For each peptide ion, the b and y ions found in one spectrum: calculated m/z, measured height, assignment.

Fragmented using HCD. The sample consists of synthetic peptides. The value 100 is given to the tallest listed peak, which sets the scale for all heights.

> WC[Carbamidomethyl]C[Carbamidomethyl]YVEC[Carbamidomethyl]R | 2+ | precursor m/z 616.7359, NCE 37
175.119(30%) y1
282.134(1%) y4++
335.150(86%) y2
347.117(17%) b2
443.681(1%) y6++
464.192(49%) y3
507.148(4%) b3
523.696(1%) y7++
563.261(60%) y4
726.324(69%) y5
886.355(100%) y6
1046.385(73%) y7

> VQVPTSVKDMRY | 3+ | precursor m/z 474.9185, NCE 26
182.081(2%) y1
228.134(36%) b2
327.203(5%) b3
356.676(1%) y5++
406.210(1%) y6++
449.726(2%) y7++
469.223(13%) y3
500.250(3%) y8++
548.776(76%) y9++
584.250(3%) y4
598.311(100%) y10++
662.340(18%) y11++
712.345(4%) y5
811.413(2%) y6
898.445(3%) y7
999.493(3%) y8
1096.546(6%) y9

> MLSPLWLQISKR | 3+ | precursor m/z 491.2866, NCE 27
175.119(3%) y1
245.132(15%) b2
252.169(1%) y4++
303.214(1%) y2
316.198(1%) y5++
332.164(5%) b3
372.740(1%) y6++
390.246(5%) y3
429.217(1%) b4
465.780(7%) y7++
503.330(6%) y4
522.322(7%) y8++
542.301(1%) b5
570.848(51%) y9++
614.364(100%) y10++
631.389(12%) y5
670.906(25%) y11++
728.380(1%) b6
744.473(12%) y6
841.464(1%) b7
930.552(11%) y7
1043.636(3%) y8
1140.689(1%) y9

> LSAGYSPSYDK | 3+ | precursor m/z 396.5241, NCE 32
147.113(56%) y1
201.123(35%) b2
262.140(58%) y2
305.148(5%) y5++
329.182(15%) b4
425.203(46%) y3
492.245(8%) b5
494.225(100%) y9++
512.235(35%) y4
609.288(45%) y5
696.320(44%) y6
859.383(4%) y7
916.405(9%) y8

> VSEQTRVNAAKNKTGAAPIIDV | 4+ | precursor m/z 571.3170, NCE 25
118.086(21%) y1
187.108(12%) b2
233.113(49%) y2
346.197(3%) y3
457.738(1%) b8++
493.257(3%) b9++
528.775(1%) b10++
576.311(5%) b17+++
592.823(1%) b11++
608.662(18%) b18+++
646.357(74%) b19+++
684.052(36%) b20+++
699.387(1%) y20+++
722.394(100%) b21+++
728.397(2%) y21+++
828.445(3%) b16++
863.963(11%) b17++
969.032(19%) b19++
1056.543(1%) b10

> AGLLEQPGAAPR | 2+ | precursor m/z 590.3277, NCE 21
129.066(1%) b2
175.119(1%) y1
242.150(36%) b3
272.172(20%) y2
284.664(1%) y6++
343.209(22%) y3
348.693(3%) y7++
355.234(26%) b4
413.214(2%) y8++
414.246(2%) y4
469.756(21%) y9++
471.267(5%) y5
484.277(25%) b5
526.298(11%) y10++
554.809(3%) y11++
568.320(100%) y6
612.335(36%) b6
696.379(27%) y7
709.388(1%) b7
766.409(1%) b8
825.421(28%) y8
837.446(6%) b9
908.484(5%) b10
938.505(7%) y9
1005.536(1%) b11
1051.589(1%) y10
1108.611(1%) y11